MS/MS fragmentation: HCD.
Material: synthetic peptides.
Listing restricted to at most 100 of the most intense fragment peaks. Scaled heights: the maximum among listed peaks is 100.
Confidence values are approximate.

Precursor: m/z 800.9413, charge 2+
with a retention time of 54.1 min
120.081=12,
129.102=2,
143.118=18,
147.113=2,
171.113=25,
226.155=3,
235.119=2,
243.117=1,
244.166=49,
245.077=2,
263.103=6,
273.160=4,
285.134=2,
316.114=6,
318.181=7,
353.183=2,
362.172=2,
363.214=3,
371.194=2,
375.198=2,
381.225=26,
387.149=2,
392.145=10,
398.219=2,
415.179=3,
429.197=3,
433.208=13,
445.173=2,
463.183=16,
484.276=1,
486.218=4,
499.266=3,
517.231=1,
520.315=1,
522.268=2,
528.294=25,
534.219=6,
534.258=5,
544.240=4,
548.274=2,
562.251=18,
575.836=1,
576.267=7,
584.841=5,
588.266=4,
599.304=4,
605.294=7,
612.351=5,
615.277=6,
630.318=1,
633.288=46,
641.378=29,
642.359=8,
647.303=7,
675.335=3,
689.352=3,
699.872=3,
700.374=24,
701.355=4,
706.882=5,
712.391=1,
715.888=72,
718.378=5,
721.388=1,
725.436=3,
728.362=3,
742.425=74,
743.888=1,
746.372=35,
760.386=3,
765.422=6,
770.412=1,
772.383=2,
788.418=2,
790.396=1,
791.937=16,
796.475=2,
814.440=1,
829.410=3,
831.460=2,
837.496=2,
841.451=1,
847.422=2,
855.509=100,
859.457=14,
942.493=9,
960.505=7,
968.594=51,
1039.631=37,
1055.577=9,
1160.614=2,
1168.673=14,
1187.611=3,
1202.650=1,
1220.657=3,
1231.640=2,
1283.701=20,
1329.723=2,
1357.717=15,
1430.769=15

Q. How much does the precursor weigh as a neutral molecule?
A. Neutral mass = 2 × (m/z − 1.00728) = 1599.868 Da.

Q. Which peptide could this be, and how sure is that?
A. AVFDEAILTIFHPK
Confidence: 99%

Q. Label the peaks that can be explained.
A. 120.081 F immonium, 129.102 y1-H2O, 143.118 a2, 147.113 y1, 171.113 b2, 226.155 y2-H2O, 235.119 internal HP, 244.166 y2, 245.077 internal DE, 263.103 internal FD, 285.134 internal FH, 316.114 internal DEA, 318.181 b3, 362.172 internal VFD, 363.214 y3-H2O, 381.225 y3, 392.145 internal FDE, 398.219 internal IFH, 429.197 internal DEAI, 433.208 b4, 463.183 internal FDEA, 499.266 internal TIFH, 520.315 y9++, 528.294 y4, 534.258 a5, 544.240 b5-H2O, 562.251 b5, 575.836 y10-H2O++, 584.841 y10++, 605.294 a6, 615.277 b6-H2O, 633.288 b6, 641.378 y5, 642.359 y11++, 706.882 y12-H2O++, 715.888 y12++, 718.378 a7, 728.362 b7-H2O, 742.425 y6, 746.372 b7, 765.422 y13++, 791.937 parent-H2O++, 831.460 a8, 837.496 y7-H2O, 841.451 b8-H2O, 855.509 y7, 859.457 b8, 942.493 b9-H2O, 960.505 b9, 968.594 y8, 1039.631 y9, 1055.577 b10-H2O, 1168.673 y10, 1202.650 b11-H2O, 1220.657 b11, 1283.701 y11, 1329.723 a12, 1357.717 b12, 1430.769 y12

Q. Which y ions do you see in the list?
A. y1, y2, y3, y4, y5, y6, y7, y8, y9, y10, y11, y12 and y13.

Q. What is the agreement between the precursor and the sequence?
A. Error in ppm: +1.2 (calculated m/z 800.9403).

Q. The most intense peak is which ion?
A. m/z 855.509 is identified as y7, representing the last 7 residues (LTIFHPK), charge 1+.